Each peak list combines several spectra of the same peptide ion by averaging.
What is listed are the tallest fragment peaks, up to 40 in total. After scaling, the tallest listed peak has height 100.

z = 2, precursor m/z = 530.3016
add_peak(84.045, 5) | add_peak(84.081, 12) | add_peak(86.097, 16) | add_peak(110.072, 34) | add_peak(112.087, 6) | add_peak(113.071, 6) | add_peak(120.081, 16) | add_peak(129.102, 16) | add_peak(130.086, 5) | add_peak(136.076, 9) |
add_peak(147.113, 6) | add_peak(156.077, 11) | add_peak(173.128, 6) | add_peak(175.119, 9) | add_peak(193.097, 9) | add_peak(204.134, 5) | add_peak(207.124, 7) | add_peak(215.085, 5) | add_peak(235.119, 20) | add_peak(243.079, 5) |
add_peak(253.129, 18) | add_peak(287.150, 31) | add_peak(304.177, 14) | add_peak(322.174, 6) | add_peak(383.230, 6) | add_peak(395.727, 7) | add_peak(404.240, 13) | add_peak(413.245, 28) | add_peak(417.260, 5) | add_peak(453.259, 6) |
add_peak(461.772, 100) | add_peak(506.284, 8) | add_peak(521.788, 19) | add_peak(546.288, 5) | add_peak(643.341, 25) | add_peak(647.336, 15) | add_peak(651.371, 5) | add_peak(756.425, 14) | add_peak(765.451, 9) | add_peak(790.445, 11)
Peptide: FRLPHRPH
Match confidence: 99%
Other candidates: none found
Theoretical neutral mass: 1058.5886 Da | Share of listed intensity explained: 50% | From protein: Aerobic glycerol-3-phosphate dehydrogenase (glpD, P13035)
What each peak is:
86.097 → L/I immonium
110.072 → H immonium
112.087 → R-NH3 immonium
120.081 → F immonium
156.077 → y1
235.119 → y2-H2O
253.129 → y2
287.150 → b2-NH3
304.177 → b2
322.174 → y5++
395.727 → b6-NH3++
404.240 → b6++
417.260 → b3
521.788 → precursor-NH3++
546.288 → y4
643.341 → y5
651.371 → b5
756.425 → y6
790.445 → b6-NH3

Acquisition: The sample was obtained from Escherichia coli. Tandem mass spectra were obtained by HCD.